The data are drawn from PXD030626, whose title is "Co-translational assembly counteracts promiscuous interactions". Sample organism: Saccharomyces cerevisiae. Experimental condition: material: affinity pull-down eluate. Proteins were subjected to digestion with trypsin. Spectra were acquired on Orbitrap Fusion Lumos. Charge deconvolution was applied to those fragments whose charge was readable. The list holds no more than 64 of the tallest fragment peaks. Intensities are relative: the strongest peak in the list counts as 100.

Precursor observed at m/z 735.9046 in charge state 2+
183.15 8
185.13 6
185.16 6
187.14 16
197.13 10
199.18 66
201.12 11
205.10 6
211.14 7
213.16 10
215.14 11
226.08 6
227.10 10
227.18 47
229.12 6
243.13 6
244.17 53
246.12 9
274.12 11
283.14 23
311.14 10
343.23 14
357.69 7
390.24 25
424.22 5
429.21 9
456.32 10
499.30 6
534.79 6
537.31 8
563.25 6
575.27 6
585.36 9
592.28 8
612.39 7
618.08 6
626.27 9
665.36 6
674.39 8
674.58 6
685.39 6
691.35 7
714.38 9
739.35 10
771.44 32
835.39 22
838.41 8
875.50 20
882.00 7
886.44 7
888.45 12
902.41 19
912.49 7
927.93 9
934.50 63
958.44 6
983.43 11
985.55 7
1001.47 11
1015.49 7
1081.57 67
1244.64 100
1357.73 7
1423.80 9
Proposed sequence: LLYFYWEIVPK
Probability: 99%
Mods: none
Share of listed intensity explained: 64%
Taxon: Saccharomyces cerevisiae
Precursor neutral mass: 1469.795 Da
Residues whose order the peaks leave open: P10-K11
Annotation:
183.15 8 n/a
185.13 6 n/a
185.16 6 internal IV-CO
187.14 16 n/a
197.13 10 internal VP
199.18 66 a2
201.12 11 n/a
205.10 6 n/a
211.14 7 n/a
213.16 10 internal IV
215.14 11 internal EI-CO
226.08 6 n/a
227.10 10 n/a
227.18 47 b2
229.12 6 n/a
243.13 6 internal EI
244.17 53 y2
246.12 9 n/a
274.12 11 n/a
283.14 23 internal YF-CO
311.14 10 internal YF
343.23 14 y3
357.69 7 n/a
390.24 25 b3
424.22 5 internal LYF
429.21 9 internal WEI
456.32 10 y4
499.30 6 n/a
534.79 6 n/a
537.31 8 b4
563.25 6 n/a
575.27 6 n/a
585.36 9 y5
592.28 8 internal YWEI
612.39 7 n/a
618.08 6 n/a
626.27 9 internal FYWE
665.36 6 n/a
674.39 8 n/a
674.58 6 n/a
685.39 6 n/a
691.35 7 n/a
714.38 9 n/a
739.35 10 n/a
771.44 32 y6
835.39 22 n/a
838.41 8 n/a
875.50 20 n/a
882.00 7 n/a
886.44 7 n/a
888.45 12 n/a
902.41 19 n/a
912.49 7 n/a
927.93 9 n/a
934.50 63 y7
958.44 6 n/a
983.43 11 n/a
985.55 7 n/a
1001.47 11 n/a
1015.49 7 b7
1081.57 67 y8
1244.64 100 y9
1357.73 7 y10
1423.80 9 n/a